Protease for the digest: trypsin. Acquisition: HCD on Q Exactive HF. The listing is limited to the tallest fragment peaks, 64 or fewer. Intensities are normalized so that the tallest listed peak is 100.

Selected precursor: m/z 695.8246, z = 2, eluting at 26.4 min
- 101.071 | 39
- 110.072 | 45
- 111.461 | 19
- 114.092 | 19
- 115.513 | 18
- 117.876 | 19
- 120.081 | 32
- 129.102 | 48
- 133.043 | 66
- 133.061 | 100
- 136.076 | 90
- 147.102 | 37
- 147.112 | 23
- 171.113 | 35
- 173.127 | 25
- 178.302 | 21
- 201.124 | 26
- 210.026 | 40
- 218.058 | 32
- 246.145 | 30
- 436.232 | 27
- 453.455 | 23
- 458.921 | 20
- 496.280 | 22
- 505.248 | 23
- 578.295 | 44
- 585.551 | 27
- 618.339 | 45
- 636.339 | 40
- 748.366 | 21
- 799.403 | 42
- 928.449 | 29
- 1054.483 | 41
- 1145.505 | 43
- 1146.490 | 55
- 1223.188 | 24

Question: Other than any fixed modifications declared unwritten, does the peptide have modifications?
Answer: Yes, as follows: carbamidomethylation on C10.

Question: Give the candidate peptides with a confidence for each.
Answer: LNHASIYEGC(+57.02)IN
How sure: 99%

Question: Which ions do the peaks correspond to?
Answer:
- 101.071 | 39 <unassigned>
- 110.072 | 45 <imm H>
- 111.461 | 19 <unassigned>
- 114.092 | 19 <unassigned>
- 115.513 | 18 <unassigned>
- 117.876 | 19 <unassigned>
- 120.081 | 32 <unassigned>
- 129.102 | 48 <unassigned>
- 133.043 | 66 <imm C(cam)>
- 133.061 | 100 <y1>
- 136.076 | 90 <imm Y>
- 147.102 | 37 <unassigned>
- 147.112 | 23 <unassigned>
- 171.113 | 35 <unassigned>
- 173.127 | 25 <internal-SI-CO>
- 178.302 | 21 <unassigned>
- 201.124 | 26 <internal-SI>
- 210.026 | 40 <unassigned>
- 218.058 | 32 <internal-GC(+57.02)>
- 246.145 | 30 <y2>
- 436.232 | 27 <b4>
- 453.455 | 23 <unassigned>
- 458.921 | 20 <unassigned>
- 496.280 | 22 <unassigned>
- 505.248 | 23 <b5-H2O>
- 578.295 | 44 <unassigned>
- 585.551 | 27 <unassigned>
- 618.339 | 45 <b6-H2O>
- 636.339 | 40 <b6>
- 748.366 | 21 <unassigned>
- 799.403 | 42 <b7>
- 928.449 | 29 <b8>
- 1054.483 | 41 <unassigned>
- 1145.505 | 43 <b10>
- 1146.490 | 55 <y10-NH3>
- 1223.188 | 24 <unassigned>

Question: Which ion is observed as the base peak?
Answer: m/z 133.061 corresponds to y1, i.e. the last residue (N), charge 1+.

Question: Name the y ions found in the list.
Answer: y1 and y2.